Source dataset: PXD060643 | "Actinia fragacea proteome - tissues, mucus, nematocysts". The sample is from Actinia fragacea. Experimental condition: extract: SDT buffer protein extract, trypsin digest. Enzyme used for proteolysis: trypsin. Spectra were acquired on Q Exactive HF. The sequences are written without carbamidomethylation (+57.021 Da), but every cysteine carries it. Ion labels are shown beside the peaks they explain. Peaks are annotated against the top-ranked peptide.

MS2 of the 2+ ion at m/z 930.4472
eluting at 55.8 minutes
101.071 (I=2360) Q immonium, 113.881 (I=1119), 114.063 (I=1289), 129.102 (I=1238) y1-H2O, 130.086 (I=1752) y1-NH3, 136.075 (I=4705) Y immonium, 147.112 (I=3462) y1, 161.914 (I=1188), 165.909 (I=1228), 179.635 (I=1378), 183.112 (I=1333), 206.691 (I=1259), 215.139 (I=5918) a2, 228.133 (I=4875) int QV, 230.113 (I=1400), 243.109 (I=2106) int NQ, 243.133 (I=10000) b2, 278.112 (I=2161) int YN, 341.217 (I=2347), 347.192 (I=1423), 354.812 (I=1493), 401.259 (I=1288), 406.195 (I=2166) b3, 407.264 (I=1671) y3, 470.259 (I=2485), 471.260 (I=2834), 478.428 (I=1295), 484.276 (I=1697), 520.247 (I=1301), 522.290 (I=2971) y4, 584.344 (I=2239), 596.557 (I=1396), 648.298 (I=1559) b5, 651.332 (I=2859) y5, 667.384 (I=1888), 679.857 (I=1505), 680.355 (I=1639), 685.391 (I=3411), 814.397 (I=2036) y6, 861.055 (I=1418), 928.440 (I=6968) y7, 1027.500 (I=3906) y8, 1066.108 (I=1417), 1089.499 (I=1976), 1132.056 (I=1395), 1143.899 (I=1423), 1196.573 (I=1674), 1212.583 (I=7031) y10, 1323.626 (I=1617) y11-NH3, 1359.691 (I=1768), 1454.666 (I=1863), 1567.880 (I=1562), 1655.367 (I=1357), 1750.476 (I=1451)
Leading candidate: IEYNQGQVNYEDFIK - very high, 99%
PTMs: none
Calculated mass: 1858.8737 Da
Intensity explained: 56%
Cleavages seen: 10 of 14
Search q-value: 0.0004
Measured neutral mass: 1858.880 Da
Order taken from the database: I1-E2, N4-Q5, G6-Q7, F13-I14